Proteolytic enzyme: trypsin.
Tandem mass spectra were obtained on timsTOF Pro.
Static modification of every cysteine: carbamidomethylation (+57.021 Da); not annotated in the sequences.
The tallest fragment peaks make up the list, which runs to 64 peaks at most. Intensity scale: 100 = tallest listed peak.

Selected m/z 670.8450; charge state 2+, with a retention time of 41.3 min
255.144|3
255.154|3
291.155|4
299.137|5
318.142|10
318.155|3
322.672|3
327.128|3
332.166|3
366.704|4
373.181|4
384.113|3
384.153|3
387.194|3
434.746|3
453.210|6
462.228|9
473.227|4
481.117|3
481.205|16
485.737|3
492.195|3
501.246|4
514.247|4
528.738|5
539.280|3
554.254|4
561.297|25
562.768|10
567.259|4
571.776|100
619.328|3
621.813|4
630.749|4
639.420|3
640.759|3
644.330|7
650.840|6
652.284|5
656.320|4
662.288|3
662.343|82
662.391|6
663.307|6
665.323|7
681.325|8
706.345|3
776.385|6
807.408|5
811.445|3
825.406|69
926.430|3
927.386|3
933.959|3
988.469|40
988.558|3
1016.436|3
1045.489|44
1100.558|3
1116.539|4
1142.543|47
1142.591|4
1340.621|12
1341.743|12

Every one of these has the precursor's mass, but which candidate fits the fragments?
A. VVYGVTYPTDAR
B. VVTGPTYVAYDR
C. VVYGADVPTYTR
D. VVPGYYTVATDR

Chosen: D (VVPGYYTVATDR). Compare the matched b and y ions: 3 for A, 3 for B, 2 for C and 8 for D.

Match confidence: 0.99
Annotated peaks:
mz,ion
318.142,int(PGY)
322.672,y6-H2O++
373.181,y3-H2O
384.153,int(GYY)
462.228,y4
481.205,int(PGYY)
485.737,y8-H2O++
514.247,y9-H2O++
561.297,y5
562.768,y10-H2O++
571.776,y10++
644.330,y6-H2O
662.343,y6
681.325,int(PGYYTV)
825.406,y7
988.469,y8
1045.489,y9
1142.543,y10